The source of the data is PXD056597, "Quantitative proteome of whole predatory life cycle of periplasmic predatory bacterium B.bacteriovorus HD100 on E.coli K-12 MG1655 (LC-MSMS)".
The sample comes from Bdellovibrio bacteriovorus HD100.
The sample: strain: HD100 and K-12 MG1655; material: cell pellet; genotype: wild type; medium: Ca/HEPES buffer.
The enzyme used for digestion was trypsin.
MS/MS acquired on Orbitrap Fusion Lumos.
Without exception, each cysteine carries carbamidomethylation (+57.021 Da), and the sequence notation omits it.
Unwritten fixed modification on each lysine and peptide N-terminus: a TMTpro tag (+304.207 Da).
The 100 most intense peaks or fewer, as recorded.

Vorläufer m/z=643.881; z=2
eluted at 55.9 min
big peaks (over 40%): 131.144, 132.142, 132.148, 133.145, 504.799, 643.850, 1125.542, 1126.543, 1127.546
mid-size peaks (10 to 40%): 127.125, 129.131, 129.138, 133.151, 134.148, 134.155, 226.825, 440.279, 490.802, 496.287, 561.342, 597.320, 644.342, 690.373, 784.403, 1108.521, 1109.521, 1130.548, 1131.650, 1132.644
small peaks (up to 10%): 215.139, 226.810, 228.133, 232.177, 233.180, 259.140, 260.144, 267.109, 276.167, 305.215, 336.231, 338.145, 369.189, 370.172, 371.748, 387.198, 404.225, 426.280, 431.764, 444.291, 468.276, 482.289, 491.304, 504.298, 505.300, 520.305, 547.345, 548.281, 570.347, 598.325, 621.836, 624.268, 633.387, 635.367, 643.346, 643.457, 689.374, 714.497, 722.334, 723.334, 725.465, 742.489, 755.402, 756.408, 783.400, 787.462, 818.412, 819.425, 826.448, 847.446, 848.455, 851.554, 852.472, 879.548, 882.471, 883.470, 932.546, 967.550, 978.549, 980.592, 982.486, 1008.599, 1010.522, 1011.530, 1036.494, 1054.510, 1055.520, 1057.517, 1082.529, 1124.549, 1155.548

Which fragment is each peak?
826.448 (y7), 742.489 (b4), 371.748 (b4²⁺), 879.548 (b5 +H), 440.279 (b5²⁺), 1008.599 (b6 +E), 504.799 (b6²⁺), 561.342 (b7²⁺ +I), 725.465 (b4-NH3), 431.764 (b5-NH3²⁺), 496.287 (b6-NH3²⁺), 714.497 (a4), 851.554 (a5), 980.592 (a6), 635.367 (prec-NH3²⁺), 338.145 (int(AHE)), 548.281 (int(PLAHE)), 305.215 (cleaved tag), 127.125 (reporter ion), 129.131 (reporter ion), 129.138 (reporter ion), 131.144 (reporter ion), 132.142 (reporter ion), 132.148 (reporter ion), 133.145 (reporter ion), 133.151 (reporter ion), 134.148 (reporter ion), 134.155 (reporter ion), 505.300 (b6²⁺+i)

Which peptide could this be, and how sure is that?
RPLAHEIF, 90%
Probably co-isolated: YEWVQTR, charge 2, m/z 643.35; its peaks: 276.167 (y2), 404.225 (y3), 597.320 (b2), 689.374 (y5), 783.400 (b3), 818.412 (y6), 882.471 (b4), 1010.522 (b5)